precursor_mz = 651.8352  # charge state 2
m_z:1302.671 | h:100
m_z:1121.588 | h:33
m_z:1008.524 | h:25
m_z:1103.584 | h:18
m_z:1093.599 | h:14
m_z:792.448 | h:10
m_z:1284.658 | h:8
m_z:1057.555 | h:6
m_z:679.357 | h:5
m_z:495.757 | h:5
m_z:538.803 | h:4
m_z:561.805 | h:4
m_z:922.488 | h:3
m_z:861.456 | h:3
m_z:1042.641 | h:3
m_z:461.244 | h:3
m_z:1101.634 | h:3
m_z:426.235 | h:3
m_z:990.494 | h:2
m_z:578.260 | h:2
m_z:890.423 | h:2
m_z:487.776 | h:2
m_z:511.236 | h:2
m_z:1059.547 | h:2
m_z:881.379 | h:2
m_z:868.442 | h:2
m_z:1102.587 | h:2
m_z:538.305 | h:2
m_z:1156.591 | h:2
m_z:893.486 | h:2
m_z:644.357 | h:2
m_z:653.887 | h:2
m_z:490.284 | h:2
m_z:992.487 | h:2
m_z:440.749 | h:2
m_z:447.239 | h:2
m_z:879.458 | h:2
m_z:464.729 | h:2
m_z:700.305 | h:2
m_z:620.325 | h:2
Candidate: RQKHEIESLY
P(correct): 99%
Other possibilities: none
Mods: none; Error: -13.0 ppm; Bonds covered: 6 of 9; Protein match: Serine/threonine-protein kinase WNK1 (WNK1, Q9H4A3); Measured neutral mass: 1301.656 Da
Peak assignments:
b7++ 461.244
b8-H2O++ 495.757
y4 511.236
b5 679.357
b6 792.448
y7 890.423
b8-H2O 990.494
b8 1008.524
a9 1093.599
b9-H2O 1103.584
b9 1121.588
parent 1302.671

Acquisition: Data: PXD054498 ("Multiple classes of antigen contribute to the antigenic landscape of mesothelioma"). Sample organism: Homo sapiens. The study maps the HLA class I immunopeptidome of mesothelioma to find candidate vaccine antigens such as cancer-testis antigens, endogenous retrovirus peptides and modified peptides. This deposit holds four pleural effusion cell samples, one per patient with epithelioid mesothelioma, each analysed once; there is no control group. Recorded for this sample: material: pleural effusion cells; clinical group: epithelioid malignant pleural mesothelioma; extract: HLA class I peptides (W6/32 immunoprecipitation). These peptides were analyzed without prior protease digestion. Instrument of acquisition: Bruker Daltonics timsTOF series.